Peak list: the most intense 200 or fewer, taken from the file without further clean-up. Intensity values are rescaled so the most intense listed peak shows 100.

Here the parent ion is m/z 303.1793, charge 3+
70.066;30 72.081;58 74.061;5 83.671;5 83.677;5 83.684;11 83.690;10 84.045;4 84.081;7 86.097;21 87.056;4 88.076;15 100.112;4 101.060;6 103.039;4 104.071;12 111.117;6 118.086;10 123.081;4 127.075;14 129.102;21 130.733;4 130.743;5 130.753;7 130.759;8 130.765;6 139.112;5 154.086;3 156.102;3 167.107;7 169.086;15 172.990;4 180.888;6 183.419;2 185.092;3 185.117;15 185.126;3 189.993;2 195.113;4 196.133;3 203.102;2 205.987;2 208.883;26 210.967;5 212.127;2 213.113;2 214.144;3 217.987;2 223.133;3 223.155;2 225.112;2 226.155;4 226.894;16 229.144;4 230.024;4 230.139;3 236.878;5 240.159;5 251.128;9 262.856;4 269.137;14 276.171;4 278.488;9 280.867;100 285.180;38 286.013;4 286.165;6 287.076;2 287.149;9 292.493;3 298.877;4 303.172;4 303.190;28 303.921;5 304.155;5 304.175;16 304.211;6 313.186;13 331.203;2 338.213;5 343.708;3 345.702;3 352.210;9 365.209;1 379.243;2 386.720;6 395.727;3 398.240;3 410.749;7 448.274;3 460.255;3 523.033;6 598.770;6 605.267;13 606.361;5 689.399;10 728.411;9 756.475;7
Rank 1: SPKFKTTV (95%)
Elemental formula: C42H70N10O12; Backbone bonds with an ion: 6 of 7; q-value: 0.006; Organism: Homo sapiens; Measured neutral mass: 906.516 Da
Assigned peaks:
mz,ion
118.086,y1
448.274,y4
410.749,y7++
185.092,b2
313.186,b3
460.255,b4
689.399,b6
395.727,b7++
286.165,b5-NH3++
386.720,b7-H2O++
70.066,imm P
72.081,imm V
74.061,imm T
84.081,imm K-NH3

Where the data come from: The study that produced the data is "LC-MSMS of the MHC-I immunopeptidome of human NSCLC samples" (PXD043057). Taxonomy: Homo sapiens. Recorded for this sample: material: lung tumor tissue; clinical group: non-small cell lung carcinoma; extract: MHC class I immunoprecipitation (W6/32), eluted peptides. The peptides under study were measured in the absence of a protease digestion step. Instrument for these spectra: orbitrap.